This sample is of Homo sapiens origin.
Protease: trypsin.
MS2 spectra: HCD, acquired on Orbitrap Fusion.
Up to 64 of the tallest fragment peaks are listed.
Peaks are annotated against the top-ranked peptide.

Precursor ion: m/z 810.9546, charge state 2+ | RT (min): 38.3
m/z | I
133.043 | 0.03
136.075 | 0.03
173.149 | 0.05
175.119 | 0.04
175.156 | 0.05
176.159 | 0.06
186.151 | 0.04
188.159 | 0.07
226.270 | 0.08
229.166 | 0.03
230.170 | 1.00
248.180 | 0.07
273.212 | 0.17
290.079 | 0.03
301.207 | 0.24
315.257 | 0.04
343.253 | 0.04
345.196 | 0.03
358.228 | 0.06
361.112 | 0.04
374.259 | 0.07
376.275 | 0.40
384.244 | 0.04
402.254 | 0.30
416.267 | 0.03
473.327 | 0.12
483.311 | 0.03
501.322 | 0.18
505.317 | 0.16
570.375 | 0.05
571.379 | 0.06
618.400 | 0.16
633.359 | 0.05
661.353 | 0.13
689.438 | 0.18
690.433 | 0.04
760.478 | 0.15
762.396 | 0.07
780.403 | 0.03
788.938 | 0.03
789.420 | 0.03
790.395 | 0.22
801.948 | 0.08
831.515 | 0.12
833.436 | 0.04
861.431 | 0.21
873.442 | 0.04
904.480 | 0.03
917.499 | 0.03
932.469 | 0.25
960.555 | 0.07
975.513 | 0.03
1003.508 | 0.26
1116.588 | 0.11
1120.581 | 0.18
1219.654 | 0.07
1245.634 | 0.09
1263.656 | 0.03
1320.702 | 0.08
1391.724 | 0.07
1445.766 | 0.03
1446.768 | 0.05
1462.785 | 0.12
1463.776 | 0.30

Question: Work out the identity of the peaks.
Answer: y1 +K(+229.16) (376.28); y2 +E (505.32); y3 +L (618.40); y4 +A (689.44); y5 +A (760.48); y6 +A (831.52); y7 +E (960.56); y8 +C(+57.02) (1120.58); y9 +V (1219.65); y10 +T (1320.70); b1 +(+229.16)-A (301.21); b2 +T (402.25); b3 +V (501.32); b4 +C(+57.02) (661.35); b5 +E (790.40); b6 +A (861.43); b7 +A (932.47); b8 +A (1003.51); b9 +L (1116.59); b10 +E (1245.63); b2-H2O (384.24); b3-H2O (483.31); a1 (273.21); a2 (374.26); a3 (473.33); a4 (633.36); a5 (762.40); a6 (833.44); a7 (904.48); a8 (975.51); precursor-H2O(2+) (801.95); internal C(+57.02)E (290.08); imm C(cam) (133.04); tag ion (230.17)

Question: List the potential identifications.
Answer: (+229.16)-ATVC(+57.02)EAAALEK(+229.16) (99%)

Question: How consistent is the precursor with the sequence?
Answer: Error in ppm: -0.7 (calculated m/z 810.9552).

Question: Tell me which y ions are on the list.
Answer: y1, y2, y3, y4, y5, y6, y7, y8, y9 and y10.